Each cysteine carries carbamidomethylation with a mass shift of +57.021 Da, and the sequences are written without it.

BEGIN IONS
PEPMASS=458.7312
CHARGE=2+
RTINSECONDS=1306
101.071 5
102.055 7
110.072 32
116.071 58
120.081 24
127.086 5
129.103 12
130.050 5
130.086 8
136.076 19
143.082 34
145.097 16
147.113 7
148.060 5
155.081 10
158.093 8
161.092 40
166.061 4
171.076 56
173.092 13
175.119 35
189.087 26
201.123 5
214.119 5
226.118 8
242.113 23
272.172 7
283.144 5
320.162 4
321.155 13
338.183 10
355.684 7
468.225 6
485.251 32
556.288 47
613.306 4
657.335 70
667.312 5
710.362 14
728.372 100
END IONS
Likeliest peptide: STATAFYR [0.99]
PTMs: none
Chemical formula: C41H61N11O13
Explained intensity: 72%
Protein match: Microsomal glutathione S-transferase 1 (MGST1, P10620)
Observed mass: 915.448 Da
Explained peaks:
  175.119 y1
  338.183 y2
  485.251 y3
  556.288 y4
  657.335 y5
  728.372 y6
  189.087 b2
  158.093 y1-NH3
  321.155 y2-NH3
  468.225 y3-NH3
  320.162 y5-H2O^2
  710.362 y6-H2O
  355.684 y6-H2O^2
  171.076 b2-H2O
  242.113 b3-H2O
  161.092 a2
  145.097 internal-TA-CO
  155.081 internal-TA-H2O
  173.092 internal-TA
  120.081 imm F
  136.076 imm Y

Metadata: The sample was prepared from Homo sapiens. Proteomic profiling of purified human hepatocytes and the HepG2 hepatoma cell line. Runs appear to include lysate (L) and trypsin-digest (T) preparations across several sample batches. Experimental condition: method: Q Exactive, LC-MS/MS. MS/MS fragmentation: HCD.